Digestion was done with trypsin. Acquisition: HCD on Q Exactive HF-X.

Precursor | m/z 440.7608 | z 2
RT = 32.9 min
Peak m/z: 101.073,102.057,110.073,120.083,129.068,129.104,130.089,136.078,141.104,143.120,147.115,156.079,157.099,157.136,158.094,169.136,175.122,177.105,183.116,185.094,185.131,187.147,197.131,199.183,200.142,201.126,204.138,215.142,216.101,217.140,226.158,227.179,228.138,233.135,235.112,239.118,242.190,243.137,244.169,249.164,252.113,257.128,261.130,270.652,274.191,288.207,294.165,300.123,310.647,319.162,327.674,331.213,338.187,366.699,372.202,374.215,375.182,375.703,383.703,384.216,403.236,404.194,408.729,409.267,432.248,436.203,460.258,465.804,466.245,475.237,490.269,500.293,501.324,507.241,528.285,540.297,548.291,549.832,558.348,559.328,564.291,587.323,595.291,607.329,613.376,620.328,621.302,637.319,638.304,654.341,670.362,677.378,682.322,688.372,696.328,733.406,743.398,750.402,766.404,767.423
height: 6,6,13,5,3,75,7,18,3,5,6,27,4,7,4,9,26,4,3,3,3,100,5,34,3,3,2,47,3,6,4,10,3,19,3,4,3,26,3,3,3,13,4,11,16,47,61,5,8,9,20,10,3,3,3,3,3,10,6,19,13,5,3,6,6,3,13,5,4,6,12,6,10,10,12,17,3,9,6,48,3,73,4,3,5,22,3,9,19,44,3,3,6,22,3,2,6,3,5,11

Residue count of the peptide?
7 residues in total.

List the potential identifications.
LLNHEVR - 99%

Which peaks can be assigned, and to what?
ion	m/z
y5	654.341
a2	199.183
y1	175.122
y5^2	327.674
y6^2	384.216
y4	540.297
y2	274.191
y3	403.236
Imm-H	110.073
y4^2	270.652
y6	767.423
y6-17^2	375.703
b2	227.179
y5-17^2	319.162
y5-17	637.319
Imm-E	102.057
precursor-17^2	432.248
y1-17	158.094
y6-17	750.402
b5	607.329